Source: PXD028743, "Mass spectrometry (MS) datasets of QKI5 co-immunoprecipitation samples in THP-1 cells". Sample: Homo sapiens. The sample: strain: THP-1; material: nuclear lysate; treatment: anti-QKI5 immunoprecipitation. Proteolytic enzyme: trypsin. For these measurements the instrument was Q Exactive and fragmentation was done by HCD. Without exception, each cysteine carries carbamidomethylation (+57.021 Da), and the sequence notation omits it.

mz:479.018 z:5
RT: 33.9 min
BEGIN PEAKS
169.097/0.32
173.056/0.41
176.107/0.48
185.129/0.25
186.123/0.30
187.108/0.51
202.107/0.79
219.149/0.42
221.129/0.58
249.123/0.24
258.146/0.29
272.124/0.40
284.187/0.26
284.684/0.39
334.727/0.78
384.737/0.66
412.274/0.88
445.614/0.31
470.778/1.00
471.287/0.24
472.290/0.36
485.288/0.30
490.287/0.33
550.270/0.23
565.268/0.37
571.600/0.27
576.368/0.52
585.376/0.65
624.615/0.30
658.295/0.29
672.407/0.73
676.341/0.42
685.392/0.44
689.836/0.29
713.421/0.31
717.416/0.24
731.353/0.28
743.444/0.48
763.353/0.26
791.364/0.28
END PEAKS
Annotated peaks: y5 (676.341) | b2 (173.056) | b3 (272.124) | y15³⁺ (624.615) | y2-NH3 (258.146) | y11²⁺ (689.836) | y16³⁺ (658.295) | y12-CH4SO²⁺ (731.353) | y6 (791.364) | y12²⁺ (763.353)
Assignment: GDVFTCSVM(+15.99)HEALHN(+0.98)HYTQK
Assignment confidence: 70%
Also possible: GDVFTCSVM(+15.99)HEALHNHYTQ(+0.98)K (10%)
These differ only in where the modification sits.